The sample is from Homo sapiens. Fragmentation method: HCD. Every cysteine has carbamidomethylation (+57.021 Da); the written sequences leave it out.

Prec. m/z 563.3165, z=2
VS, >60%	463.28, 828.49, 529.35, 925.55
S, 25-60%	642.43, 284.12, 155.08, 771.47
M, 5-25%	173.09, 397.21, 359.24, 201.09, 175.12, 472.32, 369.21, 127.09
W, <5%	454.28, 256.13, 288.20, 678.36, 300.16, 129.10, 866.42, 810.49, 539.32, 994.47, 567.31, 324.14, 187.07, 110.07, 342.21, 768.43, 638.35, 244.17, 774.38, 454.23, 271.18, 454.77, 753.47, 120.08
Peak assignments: y1 = 175.12 | y2 = 288.20 | y3 = 359.24 | y4 = 472.32 | y5 = 529.35 | y6 = 642.43 | y7 = 771.47 | y8 = 828.49 | y9 = 925.55 | y9^2+ = 463.28 | b2 = 201.09 | y2-17 = 271.18 | y3-17 = 342.21 | y7-18 = 753.47 | y8-18 = 810.49 | a2 = 173.09 | int. PG-28 = 127.09 | int. PG = 155.08 | int. GE = 187.07 | int. EPG = 284.12 | int. GEL = 300.16 | int. PGEL = 397.21 | int. PGELGI = 567.31
Ranking:
#1 AEPGELGIALR (99%)
Theoretical neutral mass: 1124.6190 Da; Precursor error: -0.5 ppm; Protein's organism: Homo sapiens